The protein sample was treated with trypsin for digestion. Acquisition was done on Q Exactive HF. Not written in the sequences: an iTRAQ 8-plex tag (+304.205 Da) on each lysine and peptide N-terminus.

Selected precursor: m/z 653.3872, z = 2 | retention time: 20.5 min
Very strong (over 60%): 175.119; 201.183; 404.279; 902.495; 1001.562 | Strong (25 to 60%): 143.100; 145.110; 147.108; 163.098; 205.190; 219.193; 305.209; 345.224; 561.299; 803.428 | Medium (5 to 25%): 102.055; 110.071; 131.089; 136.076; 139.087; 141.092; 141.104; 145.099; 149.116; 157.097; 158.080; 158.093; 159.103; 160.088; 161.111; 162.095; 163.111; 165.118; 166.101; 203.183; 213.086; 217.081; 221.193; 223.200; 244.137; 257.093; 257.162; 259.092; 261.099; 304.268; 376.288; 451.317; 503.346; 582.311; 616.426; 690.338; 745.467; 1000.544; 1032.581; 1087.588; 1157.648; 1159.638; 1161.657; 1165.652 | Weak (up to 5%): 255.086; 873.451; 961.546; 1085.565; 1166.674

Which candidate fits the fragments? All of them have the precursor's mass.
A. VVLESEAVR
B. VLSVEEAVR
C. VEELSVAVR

Chosen: A (VVLESEAVR).

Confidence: confident
Ion assignments:
902.495: y8
404.279: b1
175.119: y1
305.209: tag ion
803.428: y7
345.224: y3
561.299: y5
503.346: b2
376.288: a1
257.162: y2-NH3
158.093: y1-NH3
690.338: y6
616.426: b3
1032.581: b7
745.467: b4
102.055: immonium E
961.546: b6